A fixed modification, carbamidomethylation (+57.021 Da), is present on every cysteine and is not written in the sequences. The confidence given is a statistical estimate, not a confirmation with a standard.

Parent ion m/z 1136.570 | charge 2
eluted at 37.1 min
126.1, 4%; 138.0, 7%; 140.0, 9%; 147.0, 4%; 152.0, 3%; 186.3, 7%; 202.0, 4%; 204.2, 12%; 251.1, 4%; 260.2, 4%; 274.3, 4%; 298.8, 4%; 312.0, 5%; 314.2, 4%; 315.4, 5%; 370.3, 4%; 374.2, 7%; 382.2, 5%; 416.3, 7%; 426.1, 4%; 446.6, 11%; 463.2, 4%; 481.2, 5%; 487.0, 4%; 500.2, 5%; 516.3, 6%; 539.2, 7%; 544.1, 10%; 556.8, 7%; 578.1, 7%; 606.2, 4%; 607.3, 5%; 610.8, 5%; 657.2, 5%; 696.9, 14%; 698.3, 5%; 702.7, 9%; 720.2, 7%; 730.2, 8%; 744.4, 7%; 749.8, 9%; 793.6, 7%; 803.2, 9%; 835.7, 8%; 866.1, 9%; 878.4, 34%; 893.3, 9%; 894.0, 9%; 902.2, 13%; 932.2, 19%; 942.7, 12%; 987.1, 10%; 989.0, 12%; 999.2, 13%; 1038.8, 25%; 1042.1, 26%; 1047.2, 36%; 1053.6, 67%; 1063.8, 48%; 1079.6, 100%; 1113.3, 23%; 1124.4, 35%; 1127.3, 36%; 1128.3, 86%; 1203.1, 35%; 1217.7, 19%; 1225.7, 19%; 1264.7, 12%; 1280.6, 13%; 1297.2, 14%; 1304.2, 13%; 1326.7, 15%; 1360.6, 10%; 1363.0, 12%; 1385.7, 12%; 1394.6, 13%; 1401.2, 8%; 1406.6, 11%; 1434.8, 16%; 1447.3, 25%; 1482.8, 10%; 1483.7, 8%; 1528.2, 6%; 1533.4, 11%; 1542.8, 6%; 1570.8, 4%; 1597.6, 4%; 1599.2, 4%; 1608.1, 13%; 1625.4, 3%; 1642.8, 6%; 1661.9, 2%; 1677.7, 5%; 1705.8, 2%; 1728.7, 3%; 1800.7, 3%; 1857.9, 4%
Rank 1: NSITSATDEQPHIGNYRLQK (confident)
Mods: none | Calculated mass: 2271.1244 Da | Backbone bonds with an ion: 9 of 19 | Taxon: Mus musculus | Measured neutral mass: 2271.125 Da
Fragment assignments: {"147.0": "y1", "544.1": "y4", "878.4": "y7", "1225.7": "y10", "1482.8": "y12", "1597.6": "y13", "1079.6": "y19^2", "202.0": "b2", "416.3": "b4", "1047.2": "b10", "1394.6": "b13", "1728.7": "b16", "1063.8": "b19^2", "370.3": "y3-18", "803.2": "y6-18", "657.2": "b7-18", "902.2": "b9-17", "1127.3": "precursor-18^2", "1483.7": "y12 isotope"}

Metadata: Species sampled: Mus musculus. Sample conditions: strain: Swiss; material: brain synaptic membrane fraction; time: postnatal day 15; extract: immunoprecipitation, on-bead tryptic digest. Proteins were proteolysed with trypsin. The instrument was Orbitrap Fusion Lumos, and the fragmentation method was HCD. The fragment scans are low resolution (about ±0.5 m/z).